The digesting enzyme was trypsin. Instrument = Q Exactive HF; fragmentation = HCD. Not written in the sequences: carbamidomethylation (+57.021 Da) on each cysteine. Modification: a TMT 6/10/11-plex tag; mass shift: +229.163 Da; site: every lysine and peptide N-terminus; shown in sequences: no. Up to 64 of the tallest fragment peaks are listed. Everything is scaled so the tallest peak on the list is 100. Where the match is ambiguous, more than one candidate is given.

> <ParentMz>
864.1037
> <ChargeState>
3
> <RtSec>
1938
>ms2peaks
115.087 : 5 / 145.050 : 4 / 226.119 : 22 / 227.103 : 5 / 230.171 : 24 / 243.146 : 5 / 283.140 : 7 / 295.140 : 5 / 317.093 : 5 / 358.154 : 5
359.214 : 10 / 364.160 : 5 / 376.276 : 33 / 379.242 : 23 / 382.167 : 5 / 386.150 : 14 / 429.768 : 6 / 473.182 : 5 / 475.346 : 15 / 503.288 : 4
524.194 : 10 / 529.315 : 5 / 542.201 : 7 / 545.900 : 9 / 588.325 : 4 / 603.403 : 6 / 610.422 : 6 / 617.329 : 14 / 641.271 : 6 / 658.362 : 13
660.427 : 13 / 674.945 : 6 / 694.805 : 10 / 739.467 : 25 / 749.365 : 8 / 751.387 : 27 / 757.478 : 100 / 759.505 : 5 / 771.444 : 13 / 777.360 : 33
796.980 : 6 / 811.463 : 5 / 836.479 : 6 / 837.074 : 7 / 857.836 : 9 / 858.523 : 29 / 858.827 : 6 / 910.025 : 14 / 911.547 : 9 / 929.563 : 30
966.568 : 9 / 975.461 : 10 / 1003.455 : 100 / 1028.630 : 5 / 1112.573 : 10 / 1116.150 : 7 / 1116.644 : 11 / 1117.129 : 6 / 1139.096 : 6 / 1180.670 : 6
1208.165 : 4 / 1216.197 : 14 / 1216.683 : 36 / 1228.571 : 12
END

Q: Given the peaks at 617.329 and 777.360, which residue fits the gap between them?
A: A difference of 160.031 is observed; it matches cysteine (C) with carbamidomethylation, residue mass 160.031.

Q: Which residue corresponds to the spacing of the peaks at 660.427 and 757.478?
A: The gap equals 97.051 and corresponds to proline (P), which has a residue mass of 97.053.

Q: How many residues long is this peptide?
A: Residue count: 19.

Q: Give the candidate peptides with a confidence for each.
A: CLNCPEPQCSSVATPGQVK
ID confidence: confident

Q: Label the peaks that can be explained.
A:
226.119: int PQ
227.103: int PE
230.171: cleaved tag
283.140: int PGQ
376.276: y1
379.242: y5²⁺
386.150: int PQC
429.768: y6²⁺
473.182: int PQCS
475.346: y2
503.288: b2
603.403: y3
617.329: b3
660.427: y4
749.365: a4
757.478: y5
777.360: b4
858.523: y6
911.547: y7-H2O
929.563: y7
975.461: a6
1003.455: b6
1028.630: y8
1228.571: b8
Probably mixed in: EGLELPEDEEEKKK [z=3] - b3 529.315, b4 658.362, b5 771.444, b8 1112.573